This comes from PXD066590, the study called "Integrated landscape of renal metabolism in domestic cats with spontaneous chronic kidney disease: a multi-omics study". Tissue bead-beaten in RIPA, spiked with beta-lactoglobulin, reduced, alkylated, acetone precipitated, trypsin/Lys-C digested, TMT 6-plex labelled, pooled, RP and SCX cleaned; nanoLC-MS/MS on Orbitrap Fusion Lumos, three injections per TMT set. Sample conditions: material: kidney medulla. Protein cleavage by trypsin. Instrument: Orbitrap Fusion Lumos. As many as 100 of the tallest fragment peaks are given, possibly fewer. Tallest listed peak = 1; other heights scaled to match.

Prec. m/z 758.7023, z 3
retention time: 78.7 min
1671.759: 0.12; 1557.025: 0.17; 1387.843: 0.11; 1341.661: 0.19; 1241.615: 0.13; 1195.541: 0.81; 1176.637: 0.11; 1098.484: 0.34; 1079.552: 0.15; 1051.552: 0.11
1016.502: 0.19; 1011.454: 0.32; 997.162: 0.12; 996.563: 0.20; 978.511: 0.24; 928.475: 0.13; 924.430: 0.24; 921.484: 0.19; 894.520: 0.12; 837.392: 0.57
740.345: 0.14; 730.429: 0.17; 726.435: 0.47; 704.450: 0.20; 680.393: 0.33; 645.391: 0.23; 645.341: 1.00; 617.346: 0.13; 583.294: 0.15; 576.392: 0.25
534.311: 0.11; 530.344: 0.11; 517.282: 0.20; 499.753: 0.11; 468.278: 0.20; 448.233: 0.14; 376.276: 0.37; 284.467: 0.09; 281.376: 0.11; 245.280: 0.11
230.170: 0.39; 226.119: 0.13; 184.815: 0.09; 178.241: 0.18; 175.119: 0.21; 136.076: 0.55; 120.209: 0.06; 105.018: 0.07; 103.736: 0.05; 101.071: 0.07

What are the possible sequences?
(+229.16)-ASEQIYGTPSSSPYEC(+57.02)LR (confident)

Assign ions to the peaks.
imm Q = 101.071, imm Y = 136.076, y_1 = 175.119, cleaved tag = 230.170, y_3 = 448.233, b_3 = 517.282, a_4 = 617.346, b_4 = 645.341, y_5 = 740.345, y_6 = 837.392, b_6 = 921.484, y_7 = 924.430, b_7 = 978.511, y_8 = 1011.454, b_8 = 1079.552, y_9 = 1098.484, y_10 = 1195.541

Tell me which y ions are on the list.
y1, y3, y5, y6, y7, y8, y9 and y10.

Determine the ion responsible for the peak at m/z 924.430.
m/z 924.430 corresponds to y_7, i.e. the last 7 residues (SPYECLR), charge 1+.